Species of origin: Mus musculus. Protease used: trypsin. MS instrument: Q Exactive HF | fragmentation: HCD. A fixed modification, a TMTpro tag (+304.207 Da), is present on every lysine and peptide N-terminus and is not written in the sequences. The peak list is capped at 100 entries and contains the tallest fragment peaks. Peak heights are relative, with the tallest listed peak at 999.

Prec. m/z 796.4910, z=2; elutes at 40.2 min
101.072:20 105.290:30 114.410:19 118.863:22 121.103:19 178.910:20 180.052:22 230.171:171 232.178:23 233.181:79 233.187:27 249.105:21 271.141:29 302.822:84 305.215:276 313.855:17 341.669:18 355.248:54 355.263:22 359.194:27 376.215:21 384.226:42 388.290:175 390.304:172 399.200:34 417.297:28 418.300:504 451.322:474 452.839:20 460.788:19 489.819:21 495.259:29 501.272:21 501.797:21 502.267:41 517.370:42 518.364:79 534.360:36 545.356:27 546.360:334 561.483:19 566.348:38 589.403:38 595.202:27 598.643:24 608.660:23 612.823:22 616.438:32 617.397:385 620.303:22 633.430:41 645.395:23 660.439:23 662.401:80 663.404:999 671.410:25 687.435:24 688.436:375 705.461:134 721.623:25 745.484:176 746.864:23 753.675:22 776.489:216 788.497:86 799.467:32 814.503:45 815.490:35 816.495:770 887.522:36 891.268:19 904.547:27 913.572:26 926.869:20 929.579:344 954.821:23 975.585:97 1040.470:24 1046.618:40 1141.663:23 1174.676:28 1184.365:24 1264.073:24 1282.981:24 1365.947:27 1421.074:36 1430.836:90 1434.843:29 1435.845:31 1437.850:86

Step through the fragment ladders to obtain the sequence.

Since the precursor at m/z 796.4910 has charge 2+, its neutral mass is 1590.967 Da.

y series, C-terminal residue first, counted from water plus a proton (19.018):
y1 451.322: +432.304 = K(+304.21)
y2 566.348: +115.026 = D
y3 663.404: +97.056 = P
y4 776.489: +113.085 = L/I
y5 904.547: +128.058 = Q
y6 975.585: +71.038 = A
y7 1046.618: +71.033 = A
y8 1174.676: +128.058 = Q
Between the last y ion and the whole peptide (MH+): 417.30 = L/I with the terminal +304.21

Starting from a proton (1.007), the b series reads from the N-terminus:
b1 418.300: +417.293 = L/I with the terminal +304.21
b2 546.360: +128.060 = Q
b3 617.397: +71.037 = A
b4 688.436: +71.039 = A
b5 816.495: +128.059 = Q
b6 929.579: +113.084 = L/I
b8 1141.663: +212.084 = a gap that fits D + P (order open)
Taking water and the last b ion from MH+ leaves 432.30 = K(+304.21)

LQAAQLPDK matches; calculated mass 1590.959 Da. The mass differences alone cannot distinguish L from I.

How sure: very high, 99%
Interpreted peaks: 663.404 = y3, 816.495 = b5, 418.300 = b1, 451.322 = y1, 617.397 = b3, 688.436 = b4, 929.579 = b6, 546.360 = b2, 305.215 = intact tag, 776.489 = y4, 390.304 = a1, 975.585 = y6, 788.497 = a5, 518.364 = a2, 384.226 = AAQL internal, 1046.618 = y7, 589.403 = a3, 566.348 = y2, 887.522 = y5-NH3, 399.200 = QAAQ internal, 799.467 = b5-NH3, 271.141 = QAA internal, 1174.676 = y8, 904.547 = y5, 671.410 = b4-NH3, 660.439 = a4, 645.395 = y3-H2O, 1141.663 = b8, 101.072 = immonium Q